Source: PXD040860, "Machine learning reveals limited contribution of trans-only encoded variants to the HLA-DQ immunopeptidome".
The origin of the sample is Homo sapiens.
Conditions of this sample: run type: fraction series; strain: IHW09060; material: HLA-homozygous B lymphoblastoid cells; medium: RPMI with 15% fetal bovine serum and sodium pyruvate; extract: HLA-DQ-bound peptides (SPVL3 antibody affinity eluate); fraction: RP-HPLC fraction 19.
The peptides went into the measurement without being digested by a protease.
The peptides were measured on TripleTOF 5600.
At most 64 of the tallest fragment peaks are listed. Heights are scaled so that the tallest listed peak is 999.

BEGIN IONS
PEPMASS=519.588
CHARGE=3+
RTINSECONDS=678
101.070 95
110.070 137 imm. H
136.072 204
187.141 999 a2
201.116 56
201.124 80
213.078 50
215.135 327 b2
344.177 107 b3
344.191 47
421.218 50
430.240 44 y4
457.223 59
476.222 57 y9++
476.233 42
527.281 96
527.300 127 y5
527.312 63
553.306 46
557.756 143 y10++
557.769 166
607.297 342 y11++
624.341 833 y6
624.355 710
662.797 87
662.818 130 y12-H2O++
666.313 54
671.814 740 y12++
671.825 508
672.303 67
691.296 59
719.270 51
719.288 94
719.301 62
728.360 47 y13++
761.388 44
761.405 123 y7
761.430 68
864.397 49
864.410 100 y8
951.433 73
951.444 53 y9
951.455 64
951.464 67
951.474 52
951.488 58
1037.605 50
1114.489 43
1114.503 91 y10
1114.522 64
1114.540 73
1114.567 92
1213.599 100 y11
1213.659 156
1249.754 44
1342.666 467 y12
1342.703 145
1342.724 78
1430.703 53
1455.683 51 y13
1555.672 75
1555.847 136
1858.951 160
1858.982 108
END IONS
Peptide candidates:
1. TLEVYSCHPPRSPA (0.99)
Modified residues: none
Monoisotopic mass: 1555.7453 Da
Share of listed intensity explained: 53%
Protein match: Interleukin-21 receptor (IL21R, Q9HBE5)
Location: 313-326
Protein's organism: Homo sapiens
Residues whose order the peaks leave open: R11-A14